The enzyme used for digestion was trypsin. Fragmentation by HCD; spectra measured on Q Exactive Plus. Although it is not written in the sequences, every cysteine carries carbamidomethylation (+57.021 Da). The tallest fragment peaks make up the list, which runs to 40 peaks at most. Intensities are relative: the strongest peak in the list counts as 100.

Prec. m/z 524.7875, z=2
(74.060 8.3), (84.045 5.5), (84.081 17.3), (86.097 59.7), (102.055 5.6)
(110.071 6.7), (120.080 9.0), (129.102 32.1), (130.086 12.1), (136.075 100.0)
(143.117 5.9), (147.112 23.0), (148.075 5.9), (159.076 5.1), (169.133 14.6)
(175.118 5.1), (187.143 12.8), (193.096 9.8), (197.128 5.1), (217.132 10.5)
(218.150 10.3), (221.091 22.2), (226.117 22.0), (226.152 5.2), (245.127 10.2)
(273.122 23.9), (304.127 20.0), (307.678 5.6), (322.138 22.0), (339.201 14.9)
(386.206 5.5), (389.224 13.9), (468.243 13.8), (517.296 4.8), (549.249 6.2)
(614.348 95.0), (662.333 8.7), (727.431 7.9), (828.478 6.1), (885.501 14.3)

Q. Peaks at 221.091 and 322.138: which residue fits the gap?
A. Gap: 101.047 | Match: threonine (T) | Residue mass: 101.048

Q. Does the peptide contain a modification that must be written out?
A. No, none.

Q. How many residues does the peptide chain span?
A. The peptide is 9 residues long.

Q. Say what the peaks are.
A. 147.11 y1 +K, 517.30 y4 +QLE, 614.35 y5 +P, 307.68 y5^2, 727.43 y6 +I, 828.48 y7 +T, 885.50 y8 +G, 221.09 b2 +YG, 322.14 b3 +T, 129.10 y1-H2O, 130.09 y1-NH3, 304.13 b3-H2O, 193.10 a2, 159.08 int. GT, 226.12 int. PQ, 339.20 int. IPQ, 468.24 int. PQLE, 74.06 imm T, 84.05 imm E-H2O, 84.08 imm K-NH3, 86.10 imm L/I, 102.06 imm E, 136.08 imm Y

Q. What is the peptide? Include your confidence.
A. YGTIPQLEK
Certainty: high, 99%
Next best: none

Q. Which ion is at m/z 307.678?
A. The peak at m/z 307.678 is assigned to y5^2, which represents the last 5 residues (PQLEK), charge 2+.